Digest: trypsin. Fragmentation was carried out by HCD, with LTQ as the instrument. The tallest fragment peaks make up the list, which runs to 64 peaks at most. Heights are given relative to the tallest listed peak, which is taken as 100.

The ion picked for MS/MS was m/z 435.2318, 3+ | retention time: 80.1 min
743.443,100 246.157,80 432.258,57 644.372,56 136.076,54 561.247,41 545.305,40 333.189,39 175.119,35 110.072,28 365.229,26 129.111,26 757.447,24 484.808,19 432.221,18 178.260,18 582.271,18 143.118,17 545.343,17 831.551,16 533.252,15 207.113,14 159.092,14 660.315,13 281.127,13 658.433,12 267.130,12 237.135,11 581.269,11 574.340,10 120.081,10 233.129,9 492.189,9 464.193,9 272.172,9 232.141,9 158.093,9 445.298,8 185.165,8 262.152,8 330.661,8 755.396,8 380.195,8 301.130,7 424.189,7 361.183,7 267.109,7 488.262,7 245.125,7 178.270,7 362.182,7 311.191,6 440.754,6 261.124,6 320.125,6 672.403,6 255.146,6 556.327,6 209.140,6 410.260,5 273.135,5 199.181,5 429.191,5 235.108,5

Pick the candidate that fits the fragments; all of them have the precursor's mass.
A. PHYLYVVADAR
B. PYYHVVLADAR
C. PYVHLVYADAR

PYYHVVLADAR, candidate B.

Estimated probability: 99%
Labelled peaks: 110.072: immonium H, 136.076: immonium Y, 158.093: y1-NH3, 175.119: y1, 209.140: internal HV-CO, 233.129: a2, 237.135: internal HV, 246.157: y2, 261.124: b2, 273.135: internal YH-CO, 281.127: b4++, 301.130: internal YH, 330.661: b5++, 361.183: y3, 380.195: b6++, 424.189: b3, 432.221: y4, 440.754: y8++, 464.193: internal YYH, 533.252: a4, 545.305: y5, 561.247: b4, 644.372: y6, 660.315: b5, 743.443: y7